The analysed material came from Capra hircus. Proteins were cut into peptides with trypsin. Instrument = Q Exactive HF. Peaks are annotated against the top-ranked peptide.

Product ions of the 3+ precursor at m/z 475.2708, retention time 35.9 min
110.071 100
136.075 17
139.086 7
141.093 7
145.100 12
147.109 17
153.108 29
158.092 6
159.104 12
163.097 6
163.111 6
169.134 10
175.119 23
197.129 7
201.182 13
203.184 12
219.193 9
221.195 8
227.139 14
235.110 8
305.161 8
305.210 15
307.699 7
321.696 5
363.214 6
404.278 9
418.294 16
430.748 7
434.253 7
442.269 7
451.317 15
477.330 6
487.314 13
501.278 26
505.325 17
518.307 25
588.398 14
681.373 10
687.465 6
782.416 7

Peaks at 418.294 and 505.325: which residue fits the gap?
The interval measures 87.031 and matches serine (S), residue mass 87.032.

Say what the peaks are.
  175.119 y1
  518.307 y4
  681.373 y5
  782.416 y6
  418.294 b1
  505.325 b2
  321.696 b3++
  158.092 y1-NH3
  305.161 y2-NH3
  501.278 y4-NH3
  487.314 b2-H2O
  363.214 b4-H2O++
  477.330 a2
  169.134 int(PV-CO)
  197.129 int(PV)
  110.071 immonium H
  136.075 immonium Y
  305.210 intact tag

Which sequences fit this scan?
[iTRAQ8plex]-LSHTYPVFR
How sure: 99%
Alternatives: none